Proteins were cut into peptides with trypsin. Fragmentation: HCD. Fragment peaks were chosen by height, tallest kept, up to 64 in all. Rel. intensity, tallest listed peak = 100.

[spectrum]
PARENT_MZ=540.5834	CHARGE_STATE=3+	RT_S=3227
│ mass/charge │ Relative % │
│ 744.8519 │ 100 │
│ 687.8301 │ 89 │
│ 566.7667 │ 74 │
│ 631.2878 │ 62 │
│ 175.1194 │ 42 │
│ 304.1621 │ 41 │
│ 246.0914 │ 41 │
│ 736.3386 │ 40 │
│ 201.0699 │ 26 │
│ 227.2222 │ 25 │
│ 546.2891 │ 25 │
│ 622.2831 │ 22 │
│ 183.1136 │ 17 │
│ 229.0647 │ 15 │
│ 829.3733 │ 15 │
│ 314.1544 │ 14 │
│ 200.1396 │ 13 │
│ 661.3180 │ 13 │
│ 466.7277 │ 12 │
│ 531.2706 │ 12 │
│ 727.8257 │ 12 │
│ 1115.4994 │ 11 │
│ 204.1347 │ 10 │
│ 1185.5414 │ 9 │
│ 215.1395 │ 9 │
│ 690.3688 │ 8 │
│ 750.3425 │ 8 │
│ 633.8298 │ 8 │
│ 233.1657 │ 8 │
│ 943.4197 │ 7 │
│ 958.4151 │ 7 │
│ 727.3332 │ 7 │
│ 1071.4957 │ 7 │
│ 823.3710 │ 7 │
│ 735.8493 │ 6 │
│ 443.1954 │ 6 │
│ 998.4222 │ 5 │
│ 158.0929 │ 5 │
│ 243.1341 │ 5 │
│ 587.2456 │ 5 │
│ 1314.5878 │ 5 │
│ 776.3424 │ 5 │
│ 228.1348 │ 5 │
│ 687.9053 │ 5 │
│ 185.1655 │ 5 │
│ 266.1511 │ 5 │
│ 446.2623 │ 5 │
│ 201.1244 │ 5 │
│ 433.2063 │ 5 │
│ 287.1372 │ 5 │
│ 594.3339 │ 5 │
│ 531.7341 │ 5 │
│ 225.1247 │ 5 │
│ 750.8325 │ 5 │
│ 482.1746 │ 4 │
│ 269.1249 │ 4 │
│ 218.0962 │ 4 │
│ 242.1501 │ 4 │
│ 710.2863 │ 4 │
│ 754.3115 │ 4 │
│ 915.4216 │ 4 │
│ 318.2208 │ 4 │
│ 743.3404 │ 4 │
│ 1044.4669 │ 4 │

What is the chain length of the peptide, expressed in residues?
13 residues long.

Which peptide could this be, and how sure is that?
MNLEAERDDLEER, 99%

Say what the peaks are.
175.1194 → y1
304.1621 → y2
433.2063 → y3
546.2891 → y4
661.3180 → y5
776.3424 → y6
466.7277 → y7++
566.7667 → y9++
631.2878 → y10++
687.8301 → y11++
744.8519 → y12++
246.0914 → b2
158.0929 → y1-NH3
287.1372 → y2-NH3
915.4216 → y7-NH3
1044.4669 → y8-NH3
1115.4994 → y9-NH3
622.2831 → y10-H2O++
735.8493 → y12-H2O++
736.3386 → y12-NH3++
229.0647 → b2-NH3
218.0962 → a2
200.1396 → internal NL-CO
215.1395 → internal LE-CO
225.1247 → internal LE-H2O
228.1348 → internal NL
243.1341 → internal LE

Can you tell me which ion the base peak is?
At m/z 744.8519: y12++, corresponding to the last 12 residues (NLEAERDDLEER), charge 2+.

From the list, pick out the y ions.
y1, y2, y3, y4, y5, y6, y7, y9, y10, y11 and y12.